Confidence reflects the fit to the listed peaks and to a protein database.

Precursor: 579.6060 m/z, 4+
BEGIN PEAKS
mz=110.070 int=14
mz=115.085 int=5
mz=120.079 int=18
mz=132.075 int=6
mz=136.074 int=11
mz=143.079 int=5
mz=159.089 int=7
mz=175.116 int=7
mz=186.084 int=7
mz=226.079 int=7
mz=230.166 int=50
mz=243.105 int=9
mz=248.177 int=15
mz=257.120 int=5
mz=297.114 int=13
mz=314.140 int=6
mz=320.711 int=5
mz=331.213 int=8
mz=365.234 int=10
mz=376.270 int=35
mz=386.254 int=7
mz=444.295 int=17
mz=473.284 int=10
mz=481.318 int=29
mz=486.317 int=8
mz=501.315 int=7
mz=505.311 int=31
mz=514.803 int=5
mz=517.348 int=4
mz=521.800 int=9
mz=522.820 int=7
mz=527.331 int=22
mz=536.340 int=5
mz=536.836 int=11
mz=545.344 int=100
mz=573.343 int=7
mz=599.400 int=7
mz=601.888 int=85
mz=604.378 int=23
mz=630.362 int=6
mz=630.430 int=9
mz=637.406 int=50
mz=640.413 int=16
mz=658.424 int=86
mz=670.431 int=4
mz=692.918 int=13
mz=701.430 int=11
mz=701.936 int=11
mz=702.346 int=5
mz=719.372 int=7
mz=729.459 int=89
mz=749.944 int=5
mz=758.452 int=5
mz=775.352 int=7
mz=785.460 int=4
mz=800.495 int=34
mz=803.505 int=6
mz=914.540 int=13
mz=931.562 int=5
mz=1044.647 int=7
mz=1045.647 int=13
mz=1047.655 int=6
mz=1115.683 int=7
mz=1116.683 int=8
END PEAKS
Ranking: {"[TMT6plex]-TLTLAANQALQK[TMT6plex]VEK[TMT6plex]": 0.99}
Formula: C95[13C]12H186N23[15N]3O29
Mass error: -10.5 ppm
Share of listed intensity explained: 77%
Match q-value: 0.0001
Precursor neutral mass: 2314.395 Da
Assignments: y1 376.270, y2 505.311, y3 604.378, y4 2+ 481.318, y6 2+ 601.888, y7 2+ 637.406, y8 2+ 701.430, y9 2+ 758.452, b1 331.213, b2 444.295, b3 545.344, b4 658.424, b5 729.459, b6 800.495, b7 914.540, y5-H2O 2+ 536.340, y5-NH3 2+ 536.836, y8-NH3 2+ 692.918, y9-NH3 2+ 749.944, y10-NH3 2+ 785.460, b3-H2O 527.331, b4-H2O 640.413, a3 517.348, a4 630.430, internal AA-CO 115.085, internal AA 143.079, internal AN 186.084, internal NQ 243.105, internal AAN 257.120, internal ANQ 314.140, internal QK[TMT6plex] 486.317, internal LQK[TMT6plex] 599.400, internal ALQK[TMT6plex] 670.431, whole tag 230.166, y8 2+ isotope 701.936

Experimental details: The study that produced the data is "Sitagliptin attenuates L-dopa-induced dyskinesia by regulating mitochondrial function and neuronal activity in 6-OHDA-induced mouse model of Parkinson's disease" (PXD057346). Species of origin: Mus musculus. Experimental condition: run type: fraction series; material: striatum; mixed conditions: vehicle + L-dopa and sitagliptin + L-dopa; fraction: fraction 01. Protein digestion was performed with trypsin. Data were collected with HCD fragmentation on Orbitrap Exploris 240.